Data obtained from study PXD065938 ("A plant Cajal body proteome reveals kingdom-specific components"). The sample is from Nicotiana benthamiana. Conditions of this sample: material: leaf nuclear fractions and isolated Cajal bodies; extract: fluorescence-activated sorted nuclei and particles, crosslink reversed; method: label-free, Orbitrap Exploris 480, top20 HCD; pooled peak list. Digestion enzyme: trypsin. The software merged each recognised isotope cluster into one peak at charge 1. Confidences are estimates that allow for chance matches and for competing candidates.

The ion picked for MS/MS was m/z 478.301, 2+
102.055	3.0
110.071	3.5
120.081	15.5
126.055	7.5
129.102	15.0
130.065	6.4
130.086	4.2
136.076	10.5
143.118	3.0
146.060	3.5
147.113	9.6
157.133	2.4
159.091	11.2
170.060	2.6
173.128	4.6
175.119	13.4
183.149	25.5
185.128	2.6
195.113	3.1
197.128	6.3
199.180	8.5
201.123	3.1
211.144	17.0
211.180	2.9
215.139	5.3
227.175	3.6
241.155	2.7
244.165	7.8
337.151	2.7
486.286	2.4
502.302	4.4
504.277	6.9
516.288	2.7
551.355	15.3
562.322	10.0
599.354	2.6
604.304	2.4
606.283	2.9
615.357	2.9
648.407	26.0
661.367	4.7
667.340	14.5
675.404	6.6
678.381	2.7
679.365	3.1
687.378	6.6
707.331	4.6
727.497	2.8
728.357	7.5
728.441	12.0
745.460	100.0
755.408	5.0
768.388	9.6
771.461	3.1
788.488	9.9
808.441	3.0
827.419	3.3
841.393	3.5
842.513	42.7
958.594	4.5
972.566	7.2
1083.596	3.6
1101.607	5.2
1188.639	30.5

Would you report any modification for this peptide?
Negative.

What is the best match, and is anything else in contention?
LPPPPPLPK
P(correct): 0.99

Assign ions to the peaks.
745.460 y7 | 842.513 y8 | 648.407 y6 | 183.149 a2 | 211.144 b2 | 551.355 y5 | 129.102 y1-H2O | 147.113 y1 | 244.165 y2 | 502.302 b5 | 130.086 y1-NH3 | 195.113 internal PP | 599.354 b6